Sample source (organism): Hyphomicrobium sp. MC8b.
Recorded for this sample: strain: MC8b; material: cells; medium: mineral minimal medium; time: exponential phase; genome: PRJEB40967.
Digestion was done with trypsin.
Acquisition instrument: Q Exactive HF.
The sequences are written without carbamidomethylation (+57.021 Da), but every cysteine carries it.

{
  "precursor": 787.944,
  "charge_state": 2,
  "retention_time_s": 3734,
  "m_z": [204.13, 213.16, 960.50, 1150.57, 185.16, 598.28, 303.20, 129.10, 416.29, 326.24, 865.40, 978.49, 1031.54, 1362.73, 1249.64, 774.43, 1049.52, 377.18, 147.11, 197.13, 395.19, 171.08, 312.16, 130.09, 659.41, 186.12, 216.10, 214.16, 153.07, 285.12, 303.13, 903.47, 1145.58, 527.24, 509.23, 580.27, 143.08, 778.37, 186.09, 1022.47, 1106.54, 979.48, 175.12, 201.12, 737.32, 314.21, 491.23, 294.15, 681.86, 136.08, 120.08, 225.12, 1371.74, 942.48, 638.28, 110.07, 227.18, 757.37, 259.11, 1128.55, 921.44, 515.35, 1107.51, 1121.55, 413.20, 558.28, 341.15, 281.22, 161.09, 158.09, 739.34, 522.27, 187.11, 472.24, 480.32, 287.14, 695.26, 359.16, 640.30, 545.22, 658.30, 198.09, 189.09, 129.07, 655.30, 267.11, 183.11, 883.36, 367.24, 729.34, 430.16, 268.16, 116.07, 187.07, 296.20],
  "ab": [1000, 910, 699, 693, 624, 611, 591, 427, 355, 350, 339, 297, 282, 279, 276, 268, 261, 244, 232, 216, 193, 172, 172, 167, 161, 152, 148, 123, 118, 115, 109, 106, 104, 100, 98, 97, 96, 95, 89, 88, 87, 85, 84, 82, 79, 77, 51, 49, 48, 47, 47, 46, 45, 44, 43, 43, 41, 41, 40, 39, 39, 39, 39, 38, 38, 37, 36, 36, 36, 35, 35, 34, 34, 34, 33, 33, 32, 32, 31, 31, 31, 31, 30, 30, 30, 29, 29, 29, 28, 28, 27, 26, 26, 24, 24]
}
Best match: VILVTAISPTPAGEGK with a sodium ion in place of a proton (+21.982 Da); the site is not settled
Conf.: strong
Source protein: Formate--tetrahydrofolate ligase (fhs, A0A1I7N5G1)
Position in protein: 58-73
Fragment matches: internal-AG 129.07, y1-H2O 129.10, y1-NH3 130.09, y1 147.11, internal-VT-H2O 183.11, a2 185.16, y2-H2O 186.12, y2-NH3 187.11, internal-VT 201.12, y2 204.13, b2 213.16, internal-IL 227.18, internal-LVT-H2O 296.20, internal-LVT 314.21, b3 326.24, y6 580.27, y14++ 681.86, y8 778.37, y9 865.40, y10 978.49, y11 1049.52, y12 1150.57, y13 1249.64, y14 1362.73